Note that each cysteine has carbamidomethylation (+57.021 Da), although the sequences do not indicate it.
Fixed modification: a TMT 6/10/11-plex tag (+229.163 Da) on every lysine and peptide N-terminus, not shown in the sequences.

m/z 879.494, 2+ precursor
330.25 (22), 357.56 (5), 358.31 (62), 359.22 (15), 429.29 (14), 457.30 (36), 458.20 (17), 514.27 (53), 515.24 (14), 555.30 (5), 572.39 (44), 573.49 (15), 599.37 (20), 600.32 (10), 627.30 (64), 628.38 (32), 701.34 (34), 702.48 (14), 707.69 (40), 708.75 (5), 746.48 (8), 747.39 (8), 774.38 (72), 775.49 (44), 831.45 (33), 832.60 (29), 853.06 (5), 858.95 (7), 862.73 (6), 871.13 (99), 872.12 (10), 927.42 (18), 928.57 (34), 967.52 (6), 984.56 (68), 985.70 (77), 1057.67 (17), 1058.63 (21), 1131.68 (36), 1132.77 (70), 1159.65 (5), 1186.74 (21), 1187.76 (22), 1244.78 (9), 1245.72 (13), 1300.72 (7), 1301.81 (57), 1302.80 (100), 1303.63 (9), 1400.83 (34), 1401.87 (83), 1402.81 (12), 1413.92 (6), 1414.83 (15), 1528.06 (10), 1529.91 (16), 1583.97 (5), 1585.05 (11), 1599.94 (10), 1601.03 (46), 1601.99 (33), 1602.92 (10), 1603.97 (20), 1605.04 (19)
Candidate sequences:
* QVGLFGPEENLIGR | high
Calculated monoisotopic mass: 1756.9675 Da | Backbone bonds with an ion: 12 of 13 | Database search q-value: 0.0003 | Protein: Ion-transporting P-type ATPase (PAPYR_1106, A0ABQ8UTK7) | Precursor neutral mass: 1756.973 Da
Ion assignments: 330.25 [a1], 358.31 [b1], 359.22 [b1 M+1], 429.29 [a2], 457.30 [b2], 514.27 [b3], 515.24 [b3 M+1], 555.30 [y5-NH3], 572.39 [y5], 573.49 [y5 M+1], 599.37 [a4], 627.30 [b4], 628.38 [b4 M+1], 701.34 [y6], 702.48 [y6 M+1], 746.48 [a5], 774.38 [b5], 775.49 [b5 M+1], 831.45 [b6], 927.42 [y8], 928.57 [b7], 967.52 [y9-NH3], 984.56 [y9], 1057.67 [b8], 1131.68 [y10], 1186.74 [b9], 1244.78 [y11], 1300.72 [b10], 1301.81 [y12], 1400.83 [y13], 1413.92 [b11], 1583.97 [b13]

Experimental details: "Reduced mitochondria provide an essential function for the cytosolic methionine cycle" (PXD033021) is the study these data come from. The origin of the sample is Paratrimastix pyriformis. The protein sample was treated with trypsin for digestion. Setup: Orbitrap Fusion, CID. Low-resolution MS/MS; allow 0.5 m/z on fragment masses.